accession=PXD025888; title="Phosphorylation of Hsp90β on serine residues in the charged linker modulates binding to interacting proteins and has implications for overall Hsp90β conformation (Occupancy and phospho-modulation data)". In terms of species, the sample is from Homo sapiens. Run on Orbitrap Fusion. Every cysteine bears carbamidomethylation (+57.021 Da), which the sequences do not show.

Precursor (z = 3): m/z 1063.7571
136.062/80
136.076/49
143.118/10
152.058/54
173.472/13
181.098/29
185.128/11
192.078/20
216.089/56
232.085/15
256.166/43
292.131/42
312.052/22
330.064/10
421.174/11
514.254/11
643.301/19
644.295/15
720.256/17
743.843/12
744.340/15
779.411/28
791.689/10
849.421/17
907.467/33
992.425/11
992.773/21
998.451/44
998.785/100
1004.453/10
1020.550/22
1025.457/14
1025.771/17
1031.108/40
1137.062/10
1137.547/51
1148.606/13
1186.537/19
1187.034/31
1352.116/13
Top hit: YQEDS(+79.97)DPER(+10.01)S(+79.97)DYEEQQLQK(+8.01)EEEAR(+10.01), probability 0.99
Mods: phosphorylation on S5, a heavy SILAC label on R9, phosphorylation on S10, a heavy SILAC label on K19 and a heavy SILAC label on R24
Chemical formula: C105[13C]18H187N25[15N]10O59P2
Calculated monoisotopic mass: 3188.2491 Da
Precursor mass error: +0.1 ppm
Share of listed intensity explained: 45%
Bonds covered: 12 of 23
Source protein: RNA demethylase ALKBH5 (ALKBH5, Q6P6C2)
Residues: 60-83
Observed mass: 3188.249 Da
Marked peaks:
| m/z | ion |
|---|---|
| 136.076 | imm Y |
| 185.128 | y1 |
| 256.166 | y2 |
| 292.131 | b2 |
| 421.174 | b3 |
| 514.254 | y4 |
| 643.301 | y5 |
| 644.295 | y5 iso1 |
| 720.256 | b6-H3PO4 |
| 779.411 | y6 |
| 849.421 | y13++ |
| 907.467 | y7 |
| 1020.550 | y8 |
| 1031.108 | prec-H3PO4+++ |
| 1137.547 | y18-H3PO4++ |
| 1148.606 | y9 |
| 1186.537 | y18++ |
| 1187.034 | y18++ iso1 |